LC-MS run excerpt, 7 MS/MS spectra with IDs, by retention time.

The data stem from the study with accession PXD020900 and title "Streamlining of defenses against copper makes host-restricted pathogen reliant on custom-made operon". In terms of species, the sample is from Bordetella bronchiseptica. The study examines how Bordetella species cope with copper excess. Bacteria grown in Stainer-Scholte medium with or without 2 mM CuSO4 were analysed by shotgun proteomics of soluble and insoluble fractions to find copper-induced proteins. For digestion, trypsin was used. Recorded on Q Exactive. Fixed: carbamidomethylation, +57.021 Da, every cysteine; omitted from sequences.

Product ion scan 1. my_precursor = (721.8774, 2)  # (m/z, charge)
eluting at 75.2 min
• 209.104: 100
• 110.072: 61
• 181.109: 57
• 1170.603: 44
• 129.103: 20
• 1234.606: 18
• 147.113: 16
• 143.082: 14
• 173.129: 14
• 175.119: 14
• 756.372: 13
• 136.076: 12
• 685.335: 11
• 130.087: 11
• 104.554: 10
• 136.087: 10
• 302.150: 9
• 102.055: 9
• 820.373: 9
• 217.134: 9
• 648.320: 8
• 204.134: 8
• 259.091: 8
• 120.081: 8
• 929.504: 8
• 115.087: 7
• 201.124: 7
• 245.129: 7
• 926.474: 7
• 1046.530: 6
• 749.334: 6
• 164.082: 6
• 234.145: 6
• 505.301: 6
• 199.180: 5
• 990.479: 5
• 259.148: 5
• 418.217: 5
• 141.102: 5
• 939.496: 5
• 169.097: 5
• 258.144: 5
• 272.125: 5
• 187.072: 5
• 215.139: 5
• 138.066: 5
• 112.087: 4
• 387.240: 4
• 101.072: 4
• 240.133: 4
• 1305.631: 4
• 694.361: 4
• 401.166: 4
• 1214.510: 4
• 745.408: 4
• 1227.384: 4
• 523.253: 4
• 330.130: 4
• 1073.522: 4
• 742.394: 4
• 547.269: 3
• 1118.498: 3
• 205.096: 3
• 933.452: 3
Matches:
#1 AAEELSVTHSAISK: 0.99
Modifications: none | Backbone bonds with an ion: 7 of 13 | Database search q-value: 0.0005 | Source protein: HTH-type transcriptional regulator TrpI (L490_0794, A0ABR4RI28) | Residues: 98-111 | Protein's organism: Bordetella bronchiseptica | Measured neutral mass: 1441.740 Da
Labelled peaks: 147.113 -> y1; 234.145 -> y2; 505.301 -> y5; 929.504 -> y9; 143.082 -> b2; 272.125 -> b3; 401.166 -> b4; 129.103 -> y1-H2O; 130.087 -> y1-NH3; 115.087 -> a2; 102.055 -> Imm-E; 110.072 -> Imm-H

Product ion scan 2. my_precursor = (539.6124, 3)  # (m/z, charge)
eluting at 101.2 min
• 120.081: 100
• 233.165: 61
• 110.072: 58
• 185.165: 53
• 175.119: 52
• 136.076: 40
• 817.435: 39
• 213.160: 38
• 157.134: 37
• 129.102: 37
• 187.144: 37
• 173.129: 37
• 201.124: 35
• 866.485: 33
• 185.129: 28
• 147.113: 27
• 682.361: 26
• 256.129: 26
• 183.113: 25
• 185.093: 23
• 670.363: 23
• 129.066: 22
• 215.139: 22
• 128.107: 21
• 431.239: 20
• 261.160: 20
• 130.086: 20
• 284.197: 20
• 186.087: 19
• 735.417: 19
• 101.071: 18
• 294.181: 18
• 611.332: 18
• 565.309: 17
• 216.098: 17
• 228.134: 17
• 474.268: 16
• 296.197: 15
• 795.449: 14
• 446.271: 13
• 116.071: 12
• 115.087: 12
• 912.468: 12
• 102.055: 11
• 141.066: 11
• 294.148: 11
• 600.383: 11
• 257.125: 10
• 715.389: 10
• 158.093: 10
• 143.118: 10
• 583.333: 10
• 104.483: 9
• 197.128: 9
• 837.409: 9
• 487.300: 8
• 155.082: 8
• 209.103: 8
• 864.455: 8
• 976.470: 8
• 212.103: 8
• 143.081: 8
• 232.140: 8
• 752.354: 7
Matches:
#1 VTLAAGGAGGM[Oxidation]GNIHFK: 0.90
Modifications: oxidation on M11 | Backbone bonds with an ion: 6 of 16 | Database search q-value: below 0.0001 | Source protein: GTPase Obg (obg, Q7WQL8) | Residues: 115-131 | Protein's organism: Bordetella bronchiseptica | Measured neutral mass: 1615.815 Da
Labelled peaks: 147.113 -> y1; 294.181 -> y2; 431.239 -> y3; 715.389 -> y6; 976.470 -> y9; 201.124 -> b2; 129.102 -> y1-H2O; 130.086 -> y1-NH3; 912.468 -> y9-CH4SO; 183.113 -> b2-H2O; 296.197 -> b3-H2O; 173.129 -> a2; 186.087 -> internal AGG; 257.125 -> internal AAGG; 110.072 -> Imm-H; 120.081 -> Imm-F
Apparently also in the isolation window: LVALAHALDR/2 at m/z 539.82, with 175.119 -> y1; 213.160 -> b2; 284.197 -> b3; 474.268 -> y4; 682.361 -> y6; 795.449 -> y7; 866.485 -> y8

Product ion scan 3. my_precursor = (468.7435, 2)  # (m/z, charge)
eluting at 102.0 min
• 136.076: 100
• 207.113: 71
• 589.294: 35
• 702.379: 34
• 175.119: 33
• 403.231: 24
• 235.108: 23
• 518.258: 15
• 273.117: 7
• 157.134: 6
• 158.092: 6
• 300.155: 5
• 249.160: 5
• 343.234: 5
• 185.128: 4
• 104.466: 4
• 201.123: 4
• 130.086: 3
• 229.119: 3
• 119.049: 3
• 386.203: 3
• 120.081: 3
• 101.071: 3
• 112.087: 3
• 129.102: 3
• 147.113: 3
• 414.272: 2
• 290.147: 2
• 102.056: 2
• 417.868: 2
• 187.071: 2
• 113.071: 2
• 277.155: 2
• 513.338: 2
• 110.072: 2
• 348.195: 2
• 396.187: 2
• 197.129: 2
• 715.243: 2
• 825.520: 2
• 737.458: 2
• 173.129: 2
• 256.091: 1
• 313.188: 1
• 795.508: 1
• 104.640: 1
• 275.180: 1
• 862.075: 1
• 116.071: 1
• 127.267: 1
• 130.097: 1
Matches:
#1 AYLADLDR: 0.99
Modifications: none | Backbone bonds with an ion: 6 of 7 | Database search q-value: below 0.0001 | Source protein: DNA-directed RNA polymerase subunit beta (rpoB, Q7WRD9) | Residues: 1006-1013 | Protein's organism: Bordetella bronchiseptica | Measured neutral mass: 935.472 Da
Labelled peaks: 175.119 -> y1; 290.147 -> y2; 403.231 -> y3; 518.258 -> y4; 589.294 -> y5; 702.379 -> y6; 235.108 -> b2; 348.195 -> b3; 158.092 -> y1-NH3; 273.117 -> y2-NH3; 386.203 -> y3-NH3; 207.113 -> a2; 157.134 -> internal LA-CO; 185.128 -> internal LA; 187.071 -> internal AD; 201.123 -> internal DL-CO; 229.119 -> internal DL; 249.160 -> internal YL-CO; 277.155 -> internal YL; 300.155 -> internal LAD; 112.087 -> Imm-R-NH3; 136.076 -> Imm-Y

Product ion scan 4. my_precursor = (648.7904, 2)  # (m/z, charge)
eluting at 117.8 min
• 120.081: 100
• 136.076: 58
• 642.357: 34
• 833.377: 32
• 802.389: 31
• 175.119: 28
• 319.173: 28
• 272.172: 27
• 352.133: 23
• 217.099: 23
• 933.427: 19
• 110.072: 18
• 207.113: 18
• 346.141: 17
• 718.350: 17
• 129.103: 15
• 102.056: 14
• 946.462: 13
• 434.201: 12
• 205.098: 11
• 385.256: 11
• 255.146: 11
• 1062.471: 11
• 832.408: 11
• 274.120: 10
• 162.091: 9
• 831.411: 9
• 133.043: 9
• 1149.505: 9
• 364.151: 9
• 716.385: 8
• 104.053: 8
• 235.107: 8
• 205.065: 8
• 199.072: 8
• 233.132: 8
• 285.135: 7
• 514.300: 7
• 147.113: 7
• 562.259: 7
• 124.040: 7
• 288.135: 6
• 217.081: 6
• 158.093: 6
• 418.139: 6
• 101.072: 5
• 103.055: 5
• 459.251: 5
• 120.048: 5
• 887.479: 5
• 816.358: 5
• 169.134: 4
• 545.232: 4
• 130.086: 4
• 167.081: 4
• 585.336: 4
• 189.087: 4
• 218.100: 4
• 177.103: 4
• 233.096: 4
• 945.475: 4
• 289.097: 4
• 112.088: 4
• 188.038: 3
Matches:
#1 FSEMCGAEIPR: 0.99
Modifications: only the fixed ones | Backbone bonds with an ion: 10 of 10 | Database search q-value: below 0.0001 | Source protein: Methylenetetrahydrofolate reductase (metF, A0ABR4RFQ4) | Residues: 211-221 | Protein's organism: Bordetella bronchiseptica | Measured neutral mass: 1295.566 Da
Labelled peaks: 175.119 -> y1; 272.172 -> y2; 385.256 -> y3; 514.300 -> y4; 585.336 -> y5; 642.357 -> y6; 802.389 -> y7; 933.427 -> y8; 1062.471 -> y9; 1149.505 -> y10; 235.107 -> b2; 364.151 -> b3; 158.093 -> y1-NH3; 255.146 -> y2-NH3; 217.099 -> b2-H2O; 346.141 -> b3-H2O; 207.113 -> a2; 189.087 -> internal SE-CO; 199.072 -> internal SE-H2O; 217.081 -> internal SE; 289.097 -> internal CGA; 418.139 -> internal CGAE; 102.056 -> Imm-E; 104.053 -> Imm-M; 112.088 -> Imm-R-NH3; 120.081 -> Imm-F; 133.043 -> Imm-C(cam); 218.100 -> b2-H2O isotope

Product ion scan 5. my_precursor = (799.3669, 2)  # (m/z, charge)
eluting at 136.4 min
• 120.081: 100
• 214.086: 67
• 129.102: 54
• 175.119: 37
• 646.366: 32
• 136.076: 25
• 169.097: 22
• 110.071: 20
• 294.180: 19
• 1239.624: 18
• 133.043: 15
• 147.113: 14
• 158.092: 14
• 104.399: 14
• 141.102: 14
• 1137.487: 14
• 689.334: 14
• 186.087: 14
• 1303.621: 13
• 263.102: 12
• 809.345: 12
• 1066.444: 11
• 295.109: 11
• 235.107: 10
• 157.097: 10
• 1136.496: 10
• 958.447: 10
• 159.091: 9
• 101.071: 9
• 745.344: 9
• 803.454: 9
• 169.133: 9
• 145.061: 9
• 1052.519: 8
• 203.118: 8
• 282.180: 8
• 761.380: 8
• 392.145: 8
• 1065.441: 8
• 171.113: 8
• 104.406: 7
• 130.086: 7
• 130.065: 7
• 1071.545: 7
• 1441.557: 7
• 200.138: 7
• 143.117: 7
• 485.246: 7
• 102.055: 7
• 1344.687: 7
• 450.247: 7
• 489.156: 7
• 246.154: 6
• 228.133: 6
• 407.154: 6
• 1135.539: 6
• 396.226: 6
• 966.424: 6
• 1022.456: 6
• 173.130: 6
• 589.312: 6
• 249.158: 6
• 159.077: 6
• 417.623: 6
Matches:
#1 FM[Oxidation]PALNVTEADM[Oxidation]AR: 0.90
Modifications: oxidation on M2 and oxidation on M12 | Backbone bonds with an ion: 6 of 13 | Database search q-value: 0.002 | Source protein: Acetylornithine aminotransferase 2 (argD2, Q7WDN7) | Residues: 369-382 | Protein's organism: Bordetella bronchiseptica | Measured neutral mass: 1596.719 Da
Labelled peaks: 175.119 -> y1; 246.154 -> y2; 809.345 -> y7; 1022.456 -> y9; 1135.539 -> y10; 1303.621 -> y12; 295.109 -> b2; 158.092 -> y1-NH3; 745.344 -> y7-CH4SO; 1071.545 -> y10-CH4SO; 1239.624 -> y12-CH4SO; 282.180 -> internal PAL; 396.226 -> internal PALN; 102.055 -> Imm-E; 120.081 -> Imm-F

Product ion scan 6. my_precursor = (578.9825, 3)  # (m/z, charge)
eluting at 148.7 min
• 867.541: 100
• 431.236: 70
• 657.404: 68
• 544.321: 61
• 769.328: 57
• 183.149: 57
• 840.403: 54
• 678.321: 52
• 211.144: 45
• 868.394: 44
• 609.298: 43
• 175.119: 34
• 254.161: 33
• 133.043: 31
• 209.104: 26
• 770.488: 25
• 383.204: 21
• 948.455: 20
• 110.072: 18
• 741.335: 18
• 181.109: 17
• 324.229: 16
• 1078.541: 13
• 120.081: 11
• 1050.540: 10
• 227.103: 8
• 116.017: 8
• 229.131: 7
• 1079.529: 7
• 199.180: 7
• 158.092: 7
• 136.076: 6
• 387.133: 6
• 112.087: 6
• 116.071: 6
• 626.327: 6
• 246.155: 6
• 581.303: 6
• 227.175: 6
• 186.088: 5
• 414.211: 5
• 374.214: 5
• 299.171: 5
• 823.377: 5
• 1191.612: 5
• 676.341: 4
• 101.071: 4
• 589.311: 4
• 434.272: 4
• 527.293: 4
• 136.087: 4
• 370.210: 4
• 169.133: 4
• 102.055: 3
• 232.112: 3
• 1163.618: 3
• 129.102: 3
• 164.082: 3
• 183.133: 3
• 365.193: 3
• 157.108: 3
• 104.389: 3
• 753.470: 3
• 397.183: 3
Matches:
#1 RPEPECVPLLLGQAR: 0.99
Modifications: only the fixed ones | Backbone bonds with an ion: 12 of 14 | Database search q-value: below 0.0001 | Source protein: Bifunctional protein PutA (L490_1821, A0ABR4RCS8) | Residues: 100-114 | Protein's organism: Bordetella bronchiseptica | Measured neutral mass: 1733.926 Da
Labelled peaks: 175.119 -> y1; 246.155 -> y2; 374.214 -> y3; 431.236 -> y4; 544.321 -> y5; 657.404 -> y6; 770.488 -> y7; 867.541 -> y8; 434.272 -> y8++; 254.161 -> b2; 383.204 -> b3; 609.298 -> b5; 769.328 -> b6; 868.394 -> b7; 1078.541 -> b9; 1191.612 -> b10; 157.108 -> y1-H2O; 158.092 -> y1-NH3; 229.131 -> y2-NH3; 414.211 -> y4-NH3; 527.293 -> y5-NH3; 365.193 -> b3-H2O; 581.303 -> a5; 741.335 -> a6; 840.403 -> a7; 1050.540 -> a9; 1163.618 -> a10; 183.149 -> internal PL-CO; 186.088 -> internal GQ; 199.180 -> internal LL-CO; 211.144 -> internal PL; 227.103 -> internal PE; 227.175 -> internal LL; 299.171 -> internal LGQ; 324.229 -> internal PLL; 370.210 -> internal LGQA; 387.133 -> internal PEC; 101.071 -> Imm-Q; 102.055 -> Imm-E; 112.087 -> Imm-R-NH3; 133.043 -> Imm-C(cam)

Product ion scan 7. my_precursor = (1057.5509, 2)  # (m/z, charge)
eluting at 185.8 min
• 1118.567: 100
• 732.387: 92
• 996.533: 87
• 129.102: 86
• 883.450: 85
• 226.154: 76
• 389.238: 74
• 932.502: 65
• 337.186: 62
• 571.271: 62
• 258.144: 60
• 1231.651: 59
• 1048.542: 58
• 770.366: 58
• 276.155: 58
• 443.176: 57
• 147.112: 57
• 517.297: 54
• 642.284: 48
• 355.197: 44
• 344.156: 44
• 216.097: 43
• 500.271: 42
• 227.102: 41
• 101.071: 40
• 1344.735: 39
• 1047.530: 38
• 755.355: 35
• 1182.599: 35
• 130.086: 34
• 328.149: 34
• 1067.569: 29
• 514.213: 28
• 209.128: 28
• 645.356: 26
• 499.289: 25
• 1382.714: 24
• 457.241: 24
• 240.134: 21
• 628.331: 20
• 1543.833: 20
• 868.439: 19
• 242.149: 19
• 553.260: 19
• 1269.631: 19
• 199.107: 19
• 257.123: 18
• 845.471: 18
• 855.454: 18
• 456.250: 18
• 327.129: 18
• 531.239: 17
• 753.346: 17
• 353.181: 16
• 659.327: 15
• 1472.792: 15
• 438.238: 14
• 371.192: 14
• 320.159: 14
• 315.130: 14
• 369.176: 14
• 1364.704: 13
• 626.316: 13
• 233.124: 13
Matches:
#1 KPETDAQLIADSISQQLEK: 0.99
Modifications: none | Backbone bonds with an ion: 16 of 18 | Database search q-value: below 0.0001 | Source protein: Small ribosomal subunit protein uS3 (rpsC, Q7WRB9) | Residues: 108-126 | Protein's organism: Bordetella bronchiseptica | Measured neutral mass: 2113.087 Da
Labelled peaks: 147.112 -> y1; 276.155 -> y2; 389.238 -> y3; 517.297 -> y4; 645.356 -> y5; 732.387 -> y6; 845.471 -> y7; 932.502 -> y8; 1047.530 -> y9; 1118.567 -> y10; 1231.651 -> y11; 1344.735 -> y12; 1472.792 -> y13; 1543.833 -> y14; 226.154 -> b2; 355.197 -> b3; 571.271 -> b5; 770.366 -> b7; 883.450 -> b8; 996.533 -> b9; 1067.569 -> b10; 1182.599 -> b11; 1269.631 -> b12; 1382.714 -> b13; 129.102 -> y1-H2O; 130.086 -> y1-NH3; 258.144 -> y2-H2O; 499.289 -> y4-H2O; 500.271 -> y4-NH3; 628.331 -> y5-NH3; 209.128 -> b2-NH3; 337.186 -> b3-H2O; 438.238 -> b4-H2O; 553.260 -> b5-H2O; 753.346 -> b7-NH3; 626.316 -> b12-H2O++; 1364.704 -> b13-H2O; 855.454 -> a8; 1048.542 -> p-H2O++; 199.107 -> internal PE-CO; 216.097 -> internal SQ; 227.102 -> internal PE; 242.149 -> internal QL; 257.123 -> internal QQ; 315.130 -> internal DAQ; 328.149 -> internal PET; 344.156 -> internal SQQ; 353.181 -> internal QLE-H2O; 371.192 -> internal QLE; 443.176 -> internal PETD; 457.241 -> internal ISQQ; 514.213 -> internal PETDA; 101.071 -> Imm-Q